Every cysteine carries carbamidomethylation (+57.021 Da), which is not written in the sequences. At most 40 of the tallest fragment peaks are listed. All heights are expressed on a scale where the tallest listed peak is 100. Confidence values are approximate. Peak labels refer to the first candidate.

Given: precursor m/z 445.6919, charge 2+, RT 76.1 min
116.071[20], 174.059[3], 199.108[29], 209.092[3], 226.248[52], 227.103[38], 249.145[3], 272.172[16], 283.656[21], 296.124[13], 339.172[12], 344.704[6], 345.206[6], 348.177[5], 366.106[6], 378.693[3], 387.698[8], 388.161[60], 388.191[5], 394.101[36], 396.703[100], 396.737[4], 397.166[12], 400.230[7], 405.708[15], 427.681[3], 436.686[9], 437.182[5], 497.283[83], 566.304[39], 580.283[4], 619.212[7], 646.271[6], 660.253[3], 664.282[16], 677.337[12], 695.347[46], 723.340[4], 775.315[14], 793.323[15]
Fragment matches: y1 (116.071), y2 (272.172), y3 (400.230), y4 (497.283), y4^2+ (249.145), y5 (664.282), y6 (793.323), y6^2+ (397.166), b2 (227.103), b3 (394.101), b5 (619.212), b6 (775.315), b6^2+ (388.161), y5-H3PO4 (566.304), y5-H2O (646.271), y5-H3PO4^2+ (283.656), y6-H3PO4 (695.347), y6-H3PO4^2+ (348.177), b2-H2O (209.092), b3-H3PO4 (296.124), b6-H3PO4 (677.337), b6-H3PO4^2+ (339.172), a2 (199.108), a3 (366.106), prec-H3PO4^2+ (396.703), prec-H2O^2+ (436.686), prec-NH3^2+ (437.182)
Best candidate: PES(+79.97)PQRP (prob. 0.99)
Mods: phosphorylation on S3 | Theoretical neutral mass: 889.3695 Da | Share of listed intensity explained: 85% | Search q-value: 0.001 | Species: Arabidopsis thaliana | Precursor neutral mass: 889.369 Da | Cleavage: one end was not made by the enzyme | Residues whose order the peaks leave open: none

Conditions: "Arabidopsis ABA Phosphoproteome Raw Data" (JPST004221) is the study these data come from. Sample origin: Arabidopsis thaliana. Conditions of this sample: strain: Col-0; genotype: wild type; material: root; treatment: abscisic acid (ABA); dose: 50 µM; time: 0 min; extract: phosphopeptide enrichment (HAMMOC). The protease here was trypsin. Fragmentation by HCD; spectra measured on Q Exactive.